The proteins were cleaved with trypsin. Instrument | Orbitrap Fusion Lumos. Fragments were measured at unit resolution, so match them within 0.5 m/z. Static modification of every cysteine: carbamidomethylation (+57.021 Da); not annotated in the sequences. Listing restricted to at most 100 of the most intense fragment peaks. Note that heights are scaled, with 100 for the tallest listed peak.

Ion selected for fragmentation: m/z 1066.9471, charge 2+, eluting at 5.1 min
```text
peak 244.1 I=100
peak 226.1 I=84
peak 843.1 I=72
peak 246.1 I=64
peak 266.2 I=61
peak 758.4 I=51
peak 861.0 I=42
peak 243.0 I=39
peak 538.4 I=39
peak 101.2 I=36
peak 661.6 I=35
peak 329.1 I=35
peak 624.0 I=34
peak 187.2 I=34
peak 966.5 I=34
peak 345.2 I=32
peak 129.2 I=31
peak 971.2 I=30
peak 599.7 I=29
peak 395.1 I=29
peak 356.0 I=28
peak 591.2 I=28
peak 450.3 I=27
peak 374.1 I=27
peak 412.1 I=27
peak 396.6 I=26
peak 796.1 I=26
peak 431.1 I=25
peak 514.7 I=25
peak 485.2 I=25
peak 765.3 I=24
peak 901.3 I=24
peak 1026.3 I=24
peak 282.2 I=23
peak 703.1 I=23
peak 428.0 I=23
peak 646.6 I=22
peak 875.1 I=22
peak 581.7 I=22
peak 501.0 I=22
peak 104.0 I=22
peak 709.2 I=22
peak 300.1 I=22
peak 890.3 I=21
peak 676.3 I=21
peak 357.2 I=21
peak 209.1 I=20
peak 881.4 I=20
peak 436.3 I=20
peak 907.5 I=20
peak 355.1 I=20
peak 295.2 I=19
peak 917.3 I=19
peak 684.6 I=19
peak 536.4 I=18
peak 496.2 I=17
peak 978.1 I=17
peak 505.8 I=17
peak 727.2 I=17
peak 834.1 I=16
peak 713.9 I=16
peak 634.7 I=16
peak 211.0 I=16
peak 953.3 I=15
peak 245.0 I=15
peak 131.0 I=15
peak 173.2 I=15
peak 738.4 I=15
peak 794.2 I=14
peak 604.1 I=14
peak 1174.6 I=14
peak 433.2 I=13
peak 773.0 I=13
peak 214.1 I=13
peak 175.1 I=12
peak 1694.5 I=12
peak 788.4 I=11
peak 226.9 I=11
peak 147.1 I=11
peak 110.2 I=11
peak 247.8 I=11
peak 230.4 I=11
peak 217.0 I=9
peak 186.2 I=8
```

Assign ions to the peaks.
147.1  y1 +K
244.1  y2 +P
345.2  y3 +T
794.2  y7
907.5  y8 +L
246.1  b2 +MN
374.1  b3 +Q
431.1  b4 +G
129.2  y1-H2O
226.1  y2-H2O
890.3  y8-NH3
356.0  b3-H2O
110.2  Imm-H

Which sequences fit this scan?
* MNQGPEESESHLCSDSTPK (prob. 99%)

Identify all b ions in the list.
b2, b3 and b4.

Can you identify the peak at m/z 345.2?
Ion y3 is the peak at m/z 345.2: the last 3 residues (TPK), charge 1+.